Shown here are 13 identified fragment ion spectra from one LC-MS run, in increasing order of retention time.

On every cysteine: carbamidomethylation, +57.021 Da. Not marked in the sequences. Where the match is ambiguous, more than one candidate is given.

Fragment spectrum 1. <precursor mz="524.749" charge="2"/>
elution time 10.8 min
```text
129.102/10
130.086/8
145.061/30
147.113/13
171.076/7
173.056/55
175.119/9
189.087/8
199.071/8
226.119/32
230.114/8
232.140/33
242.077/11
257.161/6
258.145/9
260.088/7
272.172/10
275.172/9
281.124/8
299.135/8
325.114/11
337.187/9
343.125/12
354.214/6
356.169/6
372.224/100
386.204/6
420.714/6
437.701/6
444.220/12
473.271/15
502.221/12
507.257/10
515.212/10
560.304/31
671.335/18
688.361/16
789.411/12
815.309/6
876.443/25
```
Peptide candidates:
1) [Carbamyl]-ESTQSTPQK (prob. 99%)
Modifications: carbamylation on the N-terminus
Calculated monoisotopic mass: 1047.4833 Da
Backbone bonds with an ion: 8 of 8
Protein's organism: Homo sapiens
Observed mass: 1047.483 Da
Annotated peaks: 372.224 y3 | 173.056 b1 | 226.119 internal PQ | 560.304 y5 | 145.061 a1 | 876.443 y8 | 671.335 y6-17 | 688.361 y6 | 473.271 y4 | 147.113 y1 | 789.411 y7 | 343.125 b3-18 | 242.077 b2-18 | 129.102 y1-18 | 258.145 y2-17 | 275.172 y2 | 130.086 y1-17 | 230.114 internal TQ | 189.087 internal ST | 171.076 internal ST-18 | 260.088 b2 | 386.204 y7-18^2 | 354.214 y3-18 | 257.161 y2-18

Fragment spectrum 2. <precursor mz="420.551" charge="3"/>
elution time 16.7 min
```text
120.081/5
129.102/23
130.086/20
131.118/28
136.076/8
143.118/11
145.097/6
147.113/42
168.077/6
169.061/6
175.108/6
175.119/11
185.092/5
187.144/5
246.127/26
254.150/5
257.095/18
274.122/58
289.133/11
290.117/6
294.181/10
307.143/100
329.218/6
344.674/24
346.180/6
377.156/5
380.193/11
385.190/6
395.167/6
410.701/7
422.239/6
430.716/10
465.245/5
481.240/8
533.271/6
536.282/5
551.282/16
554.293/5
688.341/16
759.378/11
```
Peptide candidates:
1) QGLTTAHEQFK (prob. 99%)
Modifications: none
Calculated monoisotopic mass: 1258.6306 Da
Backbone bonds with an ion: 8 of 10
Protein's organism: Homo sapiens
Observed mass: 1258.631 Da
Annotated peaks: 147.113 y1 | 344.674 y5^2 | 129.102 y1-18 | 130.086 y1-17 | 551.282 y4 | 688.341 y5 | 380.193 y6^2 | 759.378 y6 | 294.181 y2 | 430.716 y7^2 | 481.240 y8^2 | 410.701 b8-18^2 | 346.180 b7-18^2 | 422.239 y3 | 395.167 internal HEQ | 533.271 y4-18 | 168.077 b2-18 | 169.061 b2-17 | 554.293 b6-18 | 120.081 imm F | 377.156 internal HEQ-18

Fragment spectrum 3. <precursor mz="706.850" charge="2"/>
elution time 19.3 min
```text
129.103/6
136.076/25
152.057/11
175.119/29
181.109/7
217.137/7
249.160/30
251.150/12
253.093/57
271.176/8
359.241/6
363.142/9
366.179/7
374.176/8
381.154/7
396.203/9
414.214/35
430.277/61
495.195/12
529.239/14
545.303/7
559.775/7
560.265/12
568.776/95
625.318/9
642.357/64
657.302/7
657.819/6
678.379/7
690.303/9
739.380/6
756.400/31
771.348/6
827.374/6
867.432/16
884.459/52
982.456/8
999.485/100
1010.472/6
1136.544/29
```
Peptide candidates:
1) YLHDQNPDAALR (prob. 99%)
Modifications: none
Calculated monoisotopic mass: 1411.6844 Da
Backbone bonds with an ion: 10 of 11
Protein's organism: Homo sapiens
Observed mass: 1411.685 Da
Annotated peaks: 999.485 y9 | 568.776 y10^2 | 642.357 y6 | 430.277 y4 | 253.093 internal HD | 884.459 y8 | 414.214 b3 | 756.400 y7 | 249.160 a2 | 175.119 y1 | 1136.544 y10 | 136.076 imm Y | 867.432 y8-17 | 529.239 b4 | 560.265 y10-17^2 | 251.150 internal LH | 495.195 internal HDQN | 396.203 b3-18 | 625.318 y11^2 | 982.456 y9-17 | 271.176 y2-17 | 545.303 y5 | 657.302 b5 | 559.775 y10-18^2 | 366.179 internal LHD | 381.154 internal HDQ | 771.348 b6 | 739.380 y7-17 | 359.241 y3

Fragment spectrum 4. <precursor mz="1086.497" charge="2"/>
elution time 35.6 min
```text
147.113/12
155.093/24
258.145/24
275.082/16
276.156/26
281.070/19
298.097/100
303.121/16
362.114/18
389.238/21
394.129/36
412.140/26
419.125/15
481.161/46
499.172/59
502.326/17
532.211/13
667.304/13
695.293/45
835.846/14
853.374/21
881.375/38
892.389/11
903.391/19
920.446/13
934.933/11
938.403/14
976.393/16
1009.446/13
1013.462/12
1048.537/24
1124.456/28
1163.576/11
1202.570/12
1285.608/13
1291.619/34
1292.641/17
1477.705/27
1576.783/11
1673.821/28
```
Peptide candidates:
1) HCNSPVWGADKCEELLEK (prob. 99%)
Modifications: only the fixed ones
Calculated monoisotopic mass: 2170.9776 Da
Backbone bonds with an ion: 14 of 17
Protein's organism: Homo sapiens
Observed mass: 2170.979 Da
Annotated peaks: 298.097 b2 | 499.172 b4 | 481.161 b4-18 | 695.293 b6 | 881.375 b7 | 394.129 b3-18 | 1291.619 y11 | 1673.821 y14 | 1124.456 b10 | 1477.705 y12 | 412.140 b3 | 276.156 y2 | 1048.537 y8 | 258.145 y2-18 | 389.238 y3 | 853.374 a7 | 362.114 internal CNS | 502.326 y4 | 275.082 internal CN | 419.125 internal CEE | 835.846 b14^2 | 938.403 b8 | 1009.446 b9 | 532.211 internal CEEL | 667.304 a6 | 920.446 y7 | 147.113 y1 | 1013.462 b17^2 | 1576.783 y13 | 892.389 b15^2 | 1163.576 y9

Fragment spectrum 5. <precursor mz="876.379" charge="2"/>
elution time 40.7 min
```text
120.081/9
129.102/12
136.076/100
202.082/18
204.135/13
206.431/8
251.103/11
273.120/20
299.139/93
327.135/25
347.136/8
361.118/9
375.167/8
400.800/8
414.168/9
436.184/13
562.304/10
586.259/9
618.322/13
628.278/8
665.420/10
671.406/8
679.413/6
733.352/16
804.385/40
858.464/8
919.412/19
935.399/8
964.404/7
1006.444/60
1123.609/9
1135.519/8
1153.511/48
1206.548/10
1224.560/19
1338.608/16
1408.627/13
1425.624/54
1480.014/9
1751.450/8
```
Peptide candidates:
1) YYSNAFSDADRQDSI (prob. 99%)
Modifications: none
Calculated monoisotopic mass: 1750.7435 Da
Backbone bonds with an ion: 9 of 14
Protein's organism: Homo sapiens
Observed mass: 1750.743 Da
Annotated peaks: 136.076 imm Y | 299.139 a2 | 1006.444 y9 | 1425.624 y13 | 1153.511 y10 | 804.385 y7 | 327.135 b2 | 273.120 internal SNA | 919.412 y8 | 1224.560 y11 | 202.082 internal SN | 1338.608 y12 | 733.352 y6 | 436.184 internal YSNA | 618.322 y5 | 251.103 internal YS | 1206.548 y11-18 | 414.168 b3 | 120.081 imm F

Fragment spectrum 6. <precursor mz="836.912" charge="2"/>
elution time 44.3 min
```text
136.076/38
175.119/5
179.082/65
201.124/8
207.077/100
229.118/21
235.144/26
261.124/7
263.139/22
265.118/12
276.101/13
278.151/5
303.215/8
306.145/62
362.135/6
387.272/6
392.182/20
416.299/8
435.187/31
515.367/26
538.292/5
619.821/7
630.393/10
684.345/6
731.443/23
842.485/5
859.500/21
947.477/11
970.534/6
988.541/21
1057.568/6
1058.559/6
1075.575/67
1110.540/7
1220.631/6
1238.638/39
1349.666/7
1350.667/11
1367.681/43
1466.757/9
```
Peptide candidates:
1) [Carbamyl]-YVEYSEQTDVLRK (prob. 99%)
Modifications: carbamylation on the N-terminus
Calculated monoisotopic mass: 1671.8104 Da
Backbone bonds with an ion: 11 of 12
Protein's organism: Homo sapiens
Observed mass: 1671.809 Da
Annotated peaks: 207.077 b1 | 1075.575 y9 | 179.082 a1 | 306.145 b2 | 1367.681 y11 | 1238.638 y10 | 136.076 imm Y | 435.187 b3 | 515.367 y4 | 731.443 y6 | 229.118 internal VE | 988.541 y8 | 859.500 y7 | 392.182 internal VEY | 1350.667 y11-18 M+1 | 630.393 y5 | 1466.757 y12 | 201.124 internal VE-28 | 303.215 y2 | 416.299 y3 | 1349.666 y11-18 | 619.821 y10^2 | 684.345 y11^2 | 1220.631 y10-18 | 970.534 y8-18 | 1057.568 y9-18 | 538.292 y9^2 | 278.151 a2

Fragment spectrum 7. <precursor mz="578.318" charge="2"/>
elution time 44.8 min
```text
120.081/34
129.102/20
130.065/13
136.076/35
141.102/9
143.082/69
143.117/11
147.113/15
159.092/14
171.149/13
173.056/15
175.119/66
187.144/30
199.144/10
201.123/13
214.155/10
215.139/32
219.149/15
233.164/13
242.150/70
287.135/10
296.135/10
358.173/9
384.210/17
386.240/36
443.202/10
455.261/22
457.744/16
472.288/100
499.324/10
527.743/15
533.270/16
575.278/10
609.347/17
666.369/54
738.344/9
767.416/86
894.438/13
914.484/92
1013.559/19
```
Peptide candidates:
1) [Carbamyl]-VVFTGHPSLR (prob. 99%)
Modifications: carbamylation on the N-terminus
Calculated monoisotopic mass: 1154.6196 Da
Backbone bonds with an ion: 7 of 9
Protein's organism: Homo sapiens
Observed mass: 1154.621 Da
Annotated peaks: 472.288 y4 | 914.484 y8 | 767.416 y7 | 242.150 b2 | 143.082 b1 | 175.119 y1 | 666.369 y6 | 120.081 imm F | 455.261 y4-17 | 1013.559 y9 | 609.347 y5 | 384.210 y7^2 | 457.744 y8^2 | 201.123 internal SL | 443.202 internal FTGH | 214.155 a2 | 296.135 internal TGH

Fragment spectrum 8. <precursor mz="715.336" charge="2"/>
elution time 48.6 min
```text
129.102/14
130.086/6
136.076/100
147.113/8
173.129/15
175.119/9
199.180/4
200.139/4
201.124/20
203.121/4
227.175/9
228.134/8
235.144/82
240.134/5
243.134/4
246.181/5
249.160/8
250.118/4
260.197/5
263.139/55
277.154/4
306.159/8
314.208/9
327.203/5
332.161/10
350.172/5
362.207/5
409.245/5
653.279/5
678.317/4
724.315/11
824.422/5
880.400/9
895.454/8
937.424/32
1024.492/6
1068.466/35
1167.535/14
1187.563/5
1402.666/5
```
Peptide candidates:
1) VYVMGGVAMSEMR (prob. 99%)
Modifications: none
Calculated monoisotopic mass: 1428.6564 Da
Backbone bonds with an ion: 8 of 12
Protein's organism: Homo sapiens
Observed mass: 1428.657 Da
Annotated peaks: 136.076 imm Y | 235.144 a2 | 263.139 b2 | 1068.466 y10 | 937.424 y9 | 1167.535 y11 | 724.315 y6 | 175.119 y1 | 880.400 y8 | 228.134 internal GVA | 306.159 y2 | 362.207 b3 | 653.279 y5

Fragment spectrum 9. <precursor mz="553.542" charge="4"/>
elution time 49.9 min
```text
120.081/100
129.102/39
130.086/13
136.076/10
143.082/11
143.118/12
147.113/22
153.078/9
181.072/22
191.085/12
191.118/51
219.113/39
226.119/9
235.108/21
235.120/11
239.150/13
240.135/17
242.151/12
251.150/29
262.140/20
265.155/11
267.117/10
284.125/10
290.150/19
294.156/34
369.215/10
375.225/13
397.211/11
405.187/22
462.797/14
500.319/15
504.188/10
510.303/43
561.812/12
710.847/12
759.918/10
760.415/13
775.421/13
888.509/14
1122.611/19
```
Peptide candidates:
1) FASMQKPEGLPHISDVVLDK (prob. 90%)
Modifications: none
Calculated monoisotopic mass: 2210.1405 Da
Backbone bonds with an ion: 8 of 19
Protein's organism: Homo sapiens
Observed mass: 2210.139 Da
Annotated peaks: 120.081 imm F | 191.118 a2 | 219.113 b2 | 129.102 y1-18 | 251.150 internal HI | 147.113 y1 | 262.140 y2 | 1122.611 y10 | 888.509 y8 | 760.415 y14^2 M+1 | 775.421 y7 | 130.086 y1-17 | 375.225 y3 | 561.812 y10^2 | 235.120 internal PH | 397.211 internal PEGL | 759.918 y14^2 | 284.125 internal PEG

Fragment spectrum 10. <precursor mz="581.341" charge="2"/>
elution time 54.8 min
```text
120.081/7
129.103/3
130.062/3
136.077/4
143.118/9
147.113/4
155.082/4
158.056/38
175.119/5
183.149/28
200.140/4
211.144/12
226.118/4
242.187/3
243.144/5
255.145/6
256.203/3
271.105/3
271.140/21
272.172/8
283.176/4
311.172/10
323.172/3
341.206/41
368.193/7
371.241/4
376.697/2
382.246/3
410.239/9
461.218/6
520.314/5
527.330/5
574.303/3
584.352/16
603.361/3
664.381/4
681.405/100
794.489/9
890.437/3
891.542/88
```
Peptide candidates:
1) [Carbamyl]-NLPLPGGVVPR (prob. 99%)
Modifications: carbamylation on the N-terminus
Calculated monoisotopic mass: 1160.6666 Da
Backbone bonds with an ion: 9 of 10
Protein's organism: Homo sapiens
Observed mass: 1160.667 Da
Annotated peaks: 681.405 y7 | 891.542 y9 | 341.206 y7^2 | 158.056 b1 | 183.149 internal LP-28 | 271.140 b2 | 584.352 y6 | 211.144 internal LP | 311.172 internal PGGV | 410.239 internal PGGVV | 794.489 y8 | 272.172 y2 | 368.193 b3 | 255.145 y2-17 | 527.330 y5 | 175.119 y1 | 243.144 a2 | 664.381 y7-17 | 371.241 y3 | 155.082 internal PG | 130.062 a1

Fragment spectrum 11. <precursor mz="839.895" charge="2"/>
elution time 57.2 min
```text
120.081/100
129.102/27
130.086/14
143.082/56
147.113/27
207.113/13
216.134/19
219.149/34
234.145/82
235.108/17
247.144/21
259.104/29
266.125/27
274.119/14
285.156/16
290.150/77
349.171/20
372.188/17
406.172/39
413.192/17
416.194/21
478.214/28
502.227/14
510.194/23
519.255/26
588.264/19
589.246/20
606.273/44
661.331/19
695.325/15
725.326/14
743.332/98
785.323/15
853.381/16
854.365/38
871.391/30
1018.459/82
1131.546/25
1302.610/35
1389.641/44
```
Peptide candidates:
1) [Carbamyl]-VFSGNLFQHQEDSK (prob. 99%)
Modifications: carbamylation on the N-terminus
Calculated monoisotopic mass: 1677.7747 Da
Backbone bonds with an ion: 12 of 13
Protein's organism: Homo sapiens
Observed mass: 1677.775 Da
Annotated peaks: 120.081 imm F | 743.332 y6 | 234.145 y2 | 1018.459 y8 | 290.150 b2 | 143.082 b1 | 606.273 y5 | 1389.641 y12 | 406.172 internal FSGN | 854.365 y7-17 | 1302.610 y11 | 871.391 y7 | 259.104 internal SGN | 478.214 y4 | 129.102 y1-18 | 147.113 y1 | 266.125 internal QH | 1131.546 y9 | 510.194 internal HQED | 416.194 b4-18 | 349.171 y3 | 589.246 y5-17 | 661.331 b6 | 588.264 y5-18 | 216.134 y2-18 | 372.188 internal SGNL | 413.192 internal FQH | 235.108 internal FS | 853.381 y7-18 | 285.156 internal GNL | 695.325 y12^2 | 130.086 y1-17 | 725.326 y6-18 | 207.113 internal FS-28

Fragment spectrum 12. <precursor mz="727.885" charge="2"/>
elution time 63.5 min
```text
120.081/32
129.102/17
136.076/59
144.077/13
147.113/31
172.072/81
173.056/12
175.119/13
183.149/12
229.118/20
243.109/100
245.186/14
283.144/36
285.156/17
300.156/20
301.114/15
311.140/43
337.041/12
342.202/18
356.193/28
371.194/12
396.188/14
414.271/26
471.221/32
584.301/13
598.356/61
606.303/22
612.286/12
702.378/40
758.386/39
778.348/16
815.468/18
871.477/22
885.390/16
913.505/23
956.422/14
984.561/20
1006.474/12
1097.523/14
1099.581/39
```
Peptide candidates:
1) [Carbamyl]-GAALDILCPSGPIK (prob. 99%)
Modifications: carbamylation on the N-terminus
Calculated monoisotopic mass: 1453.7599 Da
Backbone bonds with an ion: 9 of 13
Protein's organism: Homo sapiens
Observed mass: 1453.755 Da
Annotated peaks: 243.109 b3 | 172.072 b2 | 598.356 y6 | 758.386 y7 | 1099.581 y10 | 471.221 b5 | 147.113 y1 | 356.193 b4 | 414.271 y4 | 871.477 y8 | 229.118 internal LD | 984.561 y9 | 300.156 internal ALD | 342.202 internal LDI | 129.102 y1-18 | 584.301 b6 | 144.077 a2 | 371.194 internal AALD

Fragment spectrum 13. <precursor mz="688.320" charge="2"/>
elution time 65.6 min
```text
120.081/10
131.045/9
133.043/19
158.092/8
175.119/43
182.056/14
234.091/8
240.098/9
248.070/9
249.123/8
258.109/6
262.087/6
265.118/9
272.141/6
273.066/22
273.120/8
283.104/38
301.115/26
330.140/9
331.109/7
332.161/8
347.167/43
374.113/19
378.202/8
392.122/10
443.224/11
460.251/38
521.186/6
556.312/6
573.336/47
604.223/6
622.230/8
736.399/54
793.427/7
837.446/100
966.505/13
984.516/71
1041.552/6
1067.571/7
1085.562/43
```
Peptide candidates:
1) [Carbamyl]-SCTFTYLLGDR (prob. 99%)
Modifications: carbamylation on the N-terminus
Calculated monoisotopic mass: 1374.6238 Da
Backbone bonds with an ion: 9 of 10
Protein's organism: Homo sapiens
Observed mass: 1374.625 Da
Annotated peaks: 837.446 y7 | 984.516 y8 | 736.399 y6 | 573.336 y5 | 175.119 y1 | 1085.562 y9 | 347.167 y3 | 460.251 y4 | 273.066 b2-18 | 374.113 b3-18 | 133.043 imm C(cam) | 966.505 y8-18 | 443.224 y4-17 | 120.081 imm F | 392.122 b3 | 131.045 b1 | 330.140 y3-17 | 265.118 internal TY | 234.091 internal CT-28 | 249.123 internal TF | 378.202 internal TYL | 158.092 y1-17 | 273.120 y2-17 | 622.230 b5-18 | 521.186 b4-18 | 262.087 internal CT | 556.312 y5-17

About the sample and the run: The sample was taken from Homo sapiens. Experimental condition: clinical group: histologically normal; time: adult; material: monocytes; extract: basic reversed-phase peptide fractionation; method: basic reversed-phase fractionation, LTQ Orbitrap Elite; fraction: 21. Fragmentation was carried out by HCD.